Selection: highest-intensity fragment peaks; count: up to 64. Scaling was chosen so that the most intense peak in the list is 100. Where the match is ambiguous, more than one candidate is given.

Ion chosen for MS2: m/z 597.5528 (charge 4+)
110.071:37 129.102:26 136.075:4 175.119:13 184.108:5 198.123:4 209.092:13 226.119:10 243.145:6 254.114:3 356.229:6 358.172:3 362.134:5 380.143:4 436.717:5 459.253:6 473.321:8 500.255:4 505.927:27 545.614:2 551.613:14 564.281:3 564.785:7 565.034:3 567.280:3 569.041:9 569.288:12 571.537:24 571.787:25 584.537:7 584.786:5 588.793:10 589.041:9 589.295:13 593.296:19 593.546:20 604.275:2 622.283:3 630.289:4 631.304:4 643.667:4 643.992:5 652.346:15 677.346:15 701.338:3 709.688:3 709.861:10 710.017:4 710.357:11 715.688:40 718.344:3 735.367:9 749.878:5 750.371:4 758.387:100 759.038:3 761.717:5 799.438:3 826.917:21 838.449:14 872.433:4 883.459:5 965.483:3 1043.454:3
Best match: NKDTYIHPDNSRFPNDVAKR (99%)
Chemical formula: C103H159N33O33
Calculated mass: 2386.1778 Da
Mass error: +1.8 ppm
Matched intensity: 66%
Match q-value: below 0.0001
Protein: Sulfatase (Amuc_0451, B2UNH7)
Taxon: Akkermansia muciniphila
Precursor neutral mass: 2386.182 Da
Order not fixed by the main ion series: N10-F13, P14-D16, V17-K19
Explained peaks: y1 at 175.119; y4 at 473.321; y7 at 799.438; y11²⁺ at 652.346; y12²⁺ at 709.861; y13²⁺ at 758.387; y13³⁺ at 505.927; y14²⁺ at 826.917; y14³⁺ at 551.613; y15²⁺ at 883.459; y16³⁺ at 643.667; y17³⁺ at 677.346; y18³⁺ at 715.688; y19⁴⁺ at 569.041; b2 at 243.145; b3 at 358.172; b5 at 622.283; b6 at 735.367; b7 at 872.433; b7²⁺ at 436.717; y13-NH3²⁺ at 749.878; b2-NH3 at 226.119; b5-H2O at 604.275; b6-NH3 at 718.344; parent-NH3⁴⁺ at 593.296; internal-DTY-H2O at 362.134; internal-DTY at 380.143; imm H at 110.071; imm Y at 136.075; y19⁴⁺ isotope at 569.288; parent-NH3⁴⁺ isotope at 593.546; y12²⁺ isotope at 710.357

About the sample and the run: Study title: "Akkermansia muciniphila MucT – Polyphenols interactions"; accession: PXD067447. In terms of species, the sample is from Akkermansia muciniphila ATCC BAA-835. The sample: strain: MucT (ATCC BAA-835); material: cells; medium: basal medium; treatment: vehicle control; time: 21 h. The enzyme used for digestion was trypsin. Spectra from Orbitrap Exploris 480, fragmentation method HCD.